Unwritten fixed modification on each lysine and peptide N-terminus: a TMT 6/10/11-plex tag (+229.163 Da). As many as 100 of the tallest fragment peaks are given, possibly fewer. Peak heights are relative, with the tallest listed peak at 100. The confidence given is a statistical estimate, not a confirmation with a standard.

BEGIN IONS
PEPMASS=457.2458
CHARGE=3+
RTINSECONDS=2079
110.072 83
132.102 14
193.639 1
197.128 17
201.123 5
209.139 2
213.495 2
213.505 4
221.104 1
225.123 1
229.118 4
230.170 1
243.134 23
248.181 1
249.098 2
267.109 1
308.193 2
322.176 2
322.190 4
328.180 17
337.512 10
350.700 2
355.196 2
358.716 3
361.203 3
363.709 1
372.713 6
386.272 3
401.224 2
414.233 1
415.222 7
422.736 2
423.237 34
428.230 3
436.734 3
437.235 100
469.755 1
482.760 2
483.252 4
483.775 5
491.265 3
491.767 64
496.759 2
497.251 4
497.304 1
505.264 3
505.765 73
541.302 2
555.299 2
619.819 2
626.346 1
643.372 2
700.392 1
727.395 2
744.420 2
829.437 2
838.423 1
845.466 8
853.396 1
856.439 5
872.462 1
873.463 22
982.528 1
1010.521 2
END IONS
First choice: RQETEHVEL
Match probability: 0.99
Theoretical neutral mass: 1368.7200 Da; Matched intensity: 64%; Backbone bonds with an ion: 7 of 8; Source protein: Carboxylic ester hydrolase (LOC100051065, A0A3Q2LAR7); Observed mass: 1368.716 Da
Matched peaks: imm(H) at 110.07, y1 at 132.10, b1++ at 193.64, int VE-CO at 201.12, int VE at 229.12, whole tag at 230.17, y2-H2O at 243.13, int EH-H2O at 249.10, int EH at 267.11, b3++ at 322.19, b4-H2O++ at 363.71, b4++ at 372.71, b1 at 386.27, b5-H2O++ at 428.23, b5++ at 437.24, b6-H2O++ at 496.76, b6-NH3++ at 497.25, b2-NH3 at 497.30, b6++ at 505.77, b7++ at 555.30, b8++ at 619.82, b3-NH3 at 626.35, b3 at 643.37, b4-NH3 at 727.40, b4 at 744.42, a5 at 845.47, b5-NH3 at 856.44, b5 at 873.46, a6 at 982.53, b6 at 1010.52

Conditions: Source species: Equus caballus. Proteins were digested with trypsin. MS instrument: Q Exactive HF.